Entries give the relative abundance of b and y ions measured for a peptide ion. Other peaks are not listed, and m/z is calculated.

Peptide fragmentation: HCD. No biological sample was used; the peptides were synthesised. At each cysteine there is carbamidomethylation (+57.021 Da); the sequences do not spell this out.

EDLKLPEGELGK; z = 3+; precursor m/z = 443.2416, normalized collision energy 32
147.113   25 y1;
159.113   1 y3(2+);
204.134   81 y2;
245.077   7 b2;
252.145   1 y5(2+);
317.218   74 y3;
358.161   2 b3;
365.193   53 y7(2+);
421.735   3 y8(2+);
446.261   9 y4;
485.782   8 y9(2+);
503.282   100 y5;
542.324   2 y10(2+);
599.340   4 b5;
599.838   2 y11(2+);
632.325   35 y6;
729.378   52 y7;
842.462   11 y8;
970.557   1 y9;
1011.499   1 b9

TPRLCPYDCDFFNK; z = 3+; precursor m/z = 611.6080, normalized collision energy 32
147.113   15 y1;
199.108   3 b2;
234.650   2 b4(2+);
261.156   42 y2;
314.665   21 b5(2+);
355.209   8 b3;
363.192   14 b6(2+);
408.224   19 y3;
415.679   2 y6(2+);
444.723   3 b7(2+);
468.293   11 b4;
502.237   5 b8(2+);
555.293   20 y4;
603.250   5 y9(2+);
628.324   100 b5;
639.766   3 b10(2+);
670.320   17 y5;
725.376   1 b6;
830.350   22 y6;
866.385   3 y13(2+);
888.440   8 b7;
945.377   46 y7;
1003.467   10 b8;
1108.440   9 y8;
1205.493   7 y9;
1278.524   4 b10

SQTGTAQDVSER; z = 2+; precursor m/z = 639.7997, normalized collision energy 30
175.119   10 y1;
216.098   83 b2;
304.162   4 y2;
317.146   16 b3;
374.167   3 b4;
391.194   21 y3;
453.220   2 y8(2+);
475.215   4 b5;
490.262   14 y4;
532.254   11 y10(2+);
605.289   22 y5;
733.348   31 y6;
789.337   2 b8;
804.385   39 y7;
888.406   2 b9;
905.432   20 y8;
962.454   63 y9;
1063.501   100 y10

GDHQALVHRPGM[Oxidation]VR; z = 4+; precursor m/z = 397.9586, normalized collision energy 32
175.119   17 y1;
255.109   4 b5(2+);
274.187   5 y2;
288.152   3 y5(2+);
290.157   17 y7(3+);
310.115   11 b3;
323.180   5 y8(3+);
361.185   2 b7(2+);
366.203   10 y6(2+);
434.732   100 y7(2+);
438.173   17 b4;
472.926   3 y12(3+);
484.266   61 y8(2+);
509.210   50 b5;
540.808   9 y9(2+);
575.297   10 y5;
576.327   8 y10(2+);
622.294   27 b6;
640.356   5 y11(2+)

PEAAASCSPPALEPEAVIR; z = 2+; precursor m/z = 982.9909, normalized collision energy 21
175.119   18 y1;
288.203   14 y2;
298.140   13 b3;
369.177   22 b4;
440.214   19 b5;
458.309   10 y4;
527.246   9 b6;
684.404   52 y6;
687.277   18 b7;
774.309   60 b8;
813.446   22 y7;
869.943   10 y17(2+);
926.531   10 y8;
1094.620   12 y10;
1191.673   100 y11;
1278.705   32 y12;
1281.578   30 b13;
1438.736   10 y13;
1525.768   16 y14;
1677.779   10 b17

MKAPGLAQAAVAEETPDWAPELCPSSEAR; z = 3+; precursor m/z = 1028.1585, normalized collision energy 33
175.119   7 y1;
246.156   5 y2;
260.143   3 b2;
323.661   2 y6(2+);
331.180   4 b3;
462.231   3 y4;
573.266   19 y10(2+);
598.338   4 b6;
608.785   3 y11(2+);
646.315   37 y6;
669.375   3 b7;
684.353   3 b14(2+);
734.877   3 b15(2+);
797.434   3 b8;
806.346   21 y7;
807.865   2 y14(2+);
868.471   4 b9;
919.430   18 y8;
939.508   5 b10;
1038.576   7 b11;
1048.473   7 y9;
1109.614   5 b12;
1145.526   100 y10;
1216.563   23 y11;
1238.656   5 b13;
1367.699   5 b14;
1402.642   9 y12;
1468.746   5 b15;
1614.722   11 y14

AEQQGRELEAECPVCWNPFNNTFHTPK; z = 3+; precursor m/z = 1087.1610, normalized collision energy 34
147.113   14 y1;
201.087   18 b2;
244.166   44 y2;
345.213   24 y3;
482.272   22 y4;
521.252   13 b9(2+);
556.770   16 b10(2+);
601.801   31 y10(2+);
621.291   26 b11(2+);
629.341   7 y5;
701.307   19 b12(2+);
730.388   10 y6;
799.367   15 b14(2+);
799.369   15 b7;
844.431   15 y7;
912.453   29 b8;
929.938   6 y15(2+);
958.474   20 y8;
1041.496   54 b9;
1074.475   10 y17(2+);
1105.542   8 y9;
1112.533   35 b10;
1202.595   100 y10;
1241.576   88 b11;
1316.638   35 y11;
1373.629   30 y22(2+);
1401.606   69 b12;
1502.718   16 y12;
1597.728   30 b14;
1662.748   18 y13

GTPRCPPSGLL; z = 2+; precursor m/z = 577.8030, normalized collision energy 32
132.102   27 y1;
159.076   15 b2;
245.186   14 y2;
302.207   3 y3;
335.160   7 b6(2+);
412.230   10 b4;
427.203   4 b8(2+);
455.714   21 b9(2+);
486.292   6 y5;
498.768   28 y9(2+);
512.256   20 b10(2+);
572.261   20 b5;
583.345   17 y6;
669.314   7 b6;
743.376   6 y7;
853.398   21 b8;
910.420   100 b9;
996.530   55 y9;
1023.504   36 b10

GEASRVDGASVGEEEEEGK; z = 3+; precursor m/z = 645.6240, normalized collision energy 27
147.113   2 y1;
187.071   15 b2;
204.134   7 y2;
333.177   6 y3;
345.140   2 b4;
422.201   3 b9(2+);
453.688   3 y8(2+);
462.219   6 y4;
465.717   7 b10(2+);
501.242   9 b5;
503.222   8 y9(2+);
515.252   3 b11(2+);
591.262   11 y5;
672.805   2 b14(2+);
715.337   5 b7;
720.305   20 y6;
772.358   5 b8;
839.382   4 y16(2+);
843.396   20 b9;
849.347   16 y7;
874.900   14 y17(2+);
906.369   100 y8;
930.428   31 b10;
1005.437   7 y9;
1029.496   10 b11;
1086.517   2 b12;
1092.469   6 y10